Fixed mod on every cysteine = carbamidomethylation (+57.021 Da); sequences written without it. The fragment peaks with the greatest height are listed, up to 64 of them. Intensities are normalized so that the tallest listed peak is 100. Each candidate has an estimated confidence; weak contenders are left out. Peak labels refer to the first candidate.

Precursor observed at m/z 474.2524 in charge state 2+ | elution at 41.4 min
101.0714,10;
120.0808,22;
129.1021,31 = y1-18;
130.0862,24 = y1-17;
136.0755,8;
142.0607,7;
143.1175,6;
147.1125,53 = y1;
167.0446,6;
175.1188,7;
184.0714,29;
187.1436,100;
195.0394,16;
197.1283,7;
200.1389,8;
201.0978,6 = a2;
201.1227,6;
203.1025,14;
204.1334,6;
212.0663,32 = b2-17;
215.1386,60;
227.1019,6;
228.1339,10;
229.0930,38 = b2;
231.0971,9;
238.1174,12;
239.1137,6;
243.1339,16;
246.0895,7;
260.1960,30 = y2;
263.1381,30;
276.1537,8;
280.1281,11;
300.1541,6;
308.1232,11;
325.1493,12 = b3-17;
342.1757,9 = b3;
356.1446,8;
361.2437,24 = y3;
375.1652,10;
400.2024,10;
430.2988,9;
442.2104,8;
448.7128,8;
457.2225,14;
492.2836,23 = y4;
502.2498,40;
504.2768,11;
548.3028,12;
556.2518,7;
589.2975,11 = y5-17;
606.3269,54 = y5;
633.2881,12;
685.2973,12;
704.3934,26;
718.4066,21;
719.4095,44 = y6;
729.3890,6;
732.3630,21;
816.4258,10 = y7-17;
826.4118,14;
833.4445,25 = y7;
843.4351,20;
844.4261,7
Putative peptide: NNLNMTLK
Estimated probability: 99%
Mods: none
Precursor error: -0.4 ppm
Share of listed intensity explained: 37%
Bond coverage: 7 of 7
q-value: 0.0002
Order taken from the database: none

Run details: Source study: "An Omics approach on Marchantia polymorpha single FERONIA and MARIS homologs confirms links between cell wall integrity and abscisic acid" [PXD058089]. The biological source of the sample is Marchantia polymorpha. Recorded for this sample: run type: fraction series; material: thallus with rhizoids; pooled conditions: Tak-1, Tak-2, Mpfer-1, Mpmri-1; extract: strong cation exchange fractionation; fraction: SCX fraction 5. Protein cleavage by trypsin. The peptide ions were fragmented by HCD; the mass spectrometer was Q Exactive Plus.